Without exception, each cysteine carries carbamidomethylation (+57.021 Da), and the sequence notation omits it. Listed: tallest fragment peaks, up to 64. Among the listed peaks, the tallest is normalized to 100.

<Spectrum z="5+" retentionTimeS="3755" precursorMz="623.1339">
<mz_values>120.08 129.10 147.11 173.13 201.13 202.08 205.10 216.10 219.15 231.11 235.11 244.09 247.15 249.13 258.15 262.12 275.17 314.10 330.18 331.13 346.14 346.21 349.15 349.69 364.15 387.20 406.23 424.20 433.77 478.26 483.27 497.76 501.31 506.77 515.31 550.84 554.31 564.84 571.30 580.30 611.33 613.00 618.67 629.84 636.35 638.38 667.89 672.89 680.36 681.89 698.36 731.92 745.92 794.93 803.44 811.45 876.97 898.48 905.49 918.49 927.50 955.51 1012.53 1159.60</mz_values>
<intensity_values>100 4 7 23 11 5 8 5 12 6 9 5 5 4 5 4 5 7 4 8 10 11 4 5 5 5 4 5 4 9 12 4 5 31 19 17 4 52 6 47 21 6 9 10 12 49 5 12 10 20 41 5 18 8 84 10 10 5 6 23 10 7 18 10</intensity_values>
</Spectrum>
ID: GRINGRLVYVFSQDFTVFGGSLSGAHAQK (0.99)
Modifications: none | Monoisotopic mass: 3110.6050 Da | Mass error: +9.0 ppm | Backbone bonds with an ion: 21 of 28 | Protein match: Propionyl-CoA carboxylase beta chain, mitochondrial (PCCB, P05166) | Species: Homo sapiens | Residues the ladder does not order: G1-V8
Assignments:
ion	m/z
immonium F	120.08
b14^2	803.44
b10^2	564.84
b11^2	638.38
y12^2	580.30
y7	698.36
y11^2	506.77
b16-18^2	918.49
internal TV-28	173.13
y6	611.33
b12^2	681.89
b9^2	515.31
y11	1012.53
b13^2	745.92
b12-18^2	672.89
y4	483.27
internal VF-28	219.15
internal TV	201.13
y3	346.21
b16^2	927.50
y13^2	629.84
y12	1159.60
y14^2	680.36
internal DFT-18	346.14
y8	811.45
b15^2	876.97
b16^3	618.67
y10^2	478.26
internal FS	235.11
internal FG	205.10
b14-17^2	794.93
y10	955.51
y1	147.11
internal FT-18	231.11
y12-18^2	571.30
internal SQ	216.10
y9	898.48
y2-17	258.15
y2	275.17
y12^3	387.20
y7^2	349.69
internal QD	244.09
internal GGS	202.08
internal VF	247.15
internal DFT	364.15
internal FGG	262.12
b8^2	433.77
internal FT	249.13
y1-18	129.10
internal FGGS	349.15
y5	554.31
y11-18^2	497.76
y8^2	406.23

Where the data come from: Species sampled: Homo sapiens. Proteins were cut into peptides with trypsin. The experiment used HCD for fragmentation.